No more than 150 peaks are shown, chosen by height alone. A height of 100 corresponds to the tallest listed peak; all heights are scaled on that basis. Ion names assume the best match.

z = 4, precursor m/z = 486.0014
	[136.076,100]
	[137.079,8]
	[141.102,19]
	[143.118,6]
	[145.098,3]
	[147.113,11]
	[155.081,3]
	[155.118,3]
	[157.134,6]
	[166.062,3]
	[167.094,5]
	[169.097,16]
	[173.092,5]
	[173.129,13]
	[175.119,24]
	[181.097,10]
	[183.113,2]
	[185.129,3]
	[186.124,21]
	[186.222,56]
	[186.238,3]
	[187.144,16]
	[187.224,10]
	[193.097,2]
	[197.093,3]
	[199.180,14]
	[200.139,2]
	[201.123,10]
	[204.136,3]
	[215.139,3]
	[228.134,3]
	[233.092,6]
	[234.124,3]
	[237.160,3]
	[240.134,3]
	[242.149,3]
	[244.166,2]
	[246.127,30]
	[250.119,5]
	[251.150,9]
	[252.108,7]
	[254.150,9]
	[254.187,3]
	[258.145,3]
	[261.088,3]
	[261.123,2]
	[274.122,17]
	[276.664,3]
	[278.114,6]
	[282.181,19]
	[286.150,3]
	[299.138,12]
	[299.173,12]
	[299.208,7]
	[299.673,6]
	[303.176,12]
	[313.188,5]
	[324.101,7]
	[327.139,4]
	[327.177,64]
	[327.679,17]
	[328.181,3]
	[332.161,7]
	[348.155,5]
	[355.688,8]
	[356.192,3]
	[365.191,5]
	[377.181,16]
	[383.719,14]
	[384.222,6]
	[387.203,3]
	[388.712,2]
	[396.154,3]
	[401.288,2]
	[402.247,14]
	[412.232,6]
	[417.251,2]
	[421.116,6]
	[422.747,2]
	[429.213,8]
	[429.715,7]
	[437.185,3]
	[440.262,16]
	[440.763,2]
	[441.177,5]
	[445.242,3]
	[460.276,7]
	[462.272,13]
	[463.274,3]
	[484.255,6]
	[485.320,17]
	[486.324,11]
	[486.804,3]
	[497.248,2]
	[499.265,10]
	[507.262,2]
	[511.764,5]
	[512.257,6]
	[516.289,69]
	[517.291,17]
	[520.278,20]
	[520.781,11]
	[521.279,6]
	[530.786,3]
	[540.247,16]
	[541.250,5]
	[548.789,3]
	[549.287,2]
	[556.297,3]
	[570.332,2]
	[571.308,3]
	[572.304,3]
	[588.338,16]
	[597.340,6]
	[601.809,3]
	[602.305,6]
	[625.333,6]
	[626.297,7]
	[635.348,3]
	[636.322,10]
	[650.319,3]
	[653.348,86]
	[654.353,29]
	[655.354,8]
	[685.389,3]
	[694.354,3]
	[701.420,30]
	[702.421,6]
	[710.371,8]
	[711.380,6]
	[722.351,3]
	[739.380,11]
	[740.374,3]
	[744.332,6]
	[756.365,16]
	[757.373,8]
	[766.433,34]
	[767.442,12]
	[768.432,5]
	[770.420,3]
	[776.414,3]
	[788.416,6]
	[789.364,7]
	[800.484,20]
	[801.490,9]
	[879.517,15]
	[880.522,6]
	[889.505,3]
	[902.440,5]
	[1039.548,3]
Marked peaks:
y1+ +R 175.119
y2+ +Q 303.176
y3+ +V 402.247
y4+ +N 516.289
y5+ +H 653.348
y5++ 327.177
y6+ +I 766.433
y6++ 383.719
y7+ +L 879.517
y7++ 440.262
y8+ +C(+57.02) 1039.548
y8++ 520.278
y9++ +Y 601.809
b2+ +(+57.02)-IK 299.208
b3+ +Y 462.272
b4+ +Y 625.333
b5+ +N 739.380
b6+ +Y 902.440
y2-NH3+ 286.150
y4-NH3+ 499.265
y5-NH3+ 636.322
y8-NH3++ 511.764
y10-NH3++ 650.319
b2-NH3+ 282.181
b2-H2O++ 141.102
b3-NH3+ 445.242
b5-NH3+ 722.351
a1+ 143.118
a4+ 597.340
a5+ 711.380
int. VQ-CO 200.139
int. VQ 228.134
int. C(+57.02)L-CO 246.127
int. YN-CO 250.119
int. IH 251.150
int. HN 252.108
int. C(+57.02)L 274.122
int. YN 278.114
int. YC(+57.02) 324.101
int. IHN 365.191
int. C(+57.02)LI 387.203
int. YC(+57.02)L 437.185
int. YYN 441.177
imm Y 136.076
imm Y isotope 137.079
y5++ isotope 327.679
y5++ 2nd isotope 328.181
y6++ isotope 384.222
y7++ isotope 440.763
b3+ isotope 463.274
y4+ isotope 517.291
y8++ isotope 520.781
y8++ 2nd isotope 521.279
y5+ isotope 654.353
y5+ 2nd isotope 655.354
y6+ isotope 767.442
y7+ isotope 880.522
Candidate: (+57.02)-IKYYNYC(+57.02)LIHNVQR
Chance of being right: 0.45
Close rivals: IK(+57.02)YYNYC(+57.02)LIHNVQR (0.25)
Too few site-determining ions to place the modification firmly.

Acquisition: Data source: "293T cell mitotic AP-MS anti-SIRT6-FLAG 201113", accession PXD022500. The sample was prepared from Homo sapiens. Recorded for this sample: strain: HEK293T; material: cells; treatment: paclitaxel (mitotic arrest); time: mitosis; medium: DMEM with 10% fetal bovine serum; extract: anti-FLAG immunoprecipitation, in-gel digest. Proteins were proteolysed with trypsin. Instrument used: Q Exactive HF. Fragmentation used: HCD.